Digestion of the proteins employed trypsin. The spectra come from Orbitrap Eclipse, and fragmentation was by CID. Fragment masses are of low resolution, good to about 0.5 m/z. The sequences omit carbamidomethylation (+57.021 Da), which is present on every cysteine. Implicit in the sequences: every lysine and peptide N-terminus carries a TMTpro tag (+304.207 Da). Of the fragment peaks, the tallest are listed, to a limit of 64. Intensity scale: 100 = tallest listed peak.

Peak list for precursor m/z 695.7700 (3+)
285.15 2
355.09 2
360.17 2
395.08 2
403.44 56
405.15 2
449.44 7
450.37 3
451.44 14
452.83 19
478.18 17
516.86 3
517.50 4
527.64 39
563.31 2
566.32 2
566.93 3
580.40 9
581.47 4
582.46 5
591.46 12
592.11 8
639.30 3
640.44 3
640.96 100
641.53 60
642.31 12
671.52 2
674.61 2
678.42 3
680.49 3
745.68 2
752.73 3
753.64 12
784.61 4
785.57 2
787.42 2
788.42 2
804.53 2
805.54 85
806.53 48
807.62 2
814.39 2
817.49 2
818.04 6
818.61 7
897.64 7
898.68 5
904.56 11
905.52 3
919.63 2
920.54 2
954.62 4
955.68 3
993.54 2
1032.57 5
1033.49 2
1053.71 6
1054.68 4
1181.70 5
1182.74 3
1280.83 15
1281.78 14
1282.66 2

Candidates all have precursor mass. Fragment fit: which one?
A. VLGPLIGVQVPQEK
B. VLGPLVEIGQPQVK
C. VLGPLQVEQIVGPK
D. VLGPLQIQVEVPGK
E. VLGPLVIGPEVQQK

It's A: VLGPLIGVQVPQEK. Match counts for b and y ions: 18 for A, 6 for B, 5 for C, 4 for D and 9 for E.

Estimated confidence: 0.99
Peak assignments: [(403.44, "y4++"), (451.44, "y1"), (452.83, "y5++"), (478.18, "b7++"), (516.86, "y6++"), (517.50, "b2"), (527.64, "b8++"), (566.32, "y7++"), (580.40, "y2"), (581.47, "y2 13C"), (582.46, "b9-H2O++"), (591.46, "b9++"), (640.96, "b10++"), (671.52, "b4"), (680.49, "b11-H2O++"), (753.64, "b12++"), (784.61, "b5"), (785.57, "b5 13C"), (788.42, "y4-NH3"), (805.54, "y4"), (806.53, "y4 13C"), (818.04, "b13++"), (897.64, "b6"), (904.56, "y5"), (905.52, "y5 13C"), (954.62, "b7"), (1032.57, "y6"), (1033.49, "y6 13C"), (1053.71, "b8"), (1054.68, "b8 13C"), (1181.70, "b9"), (1182.74, "b9 13C"), (1280.83, "b10"), (1281.78, "b10 13C")]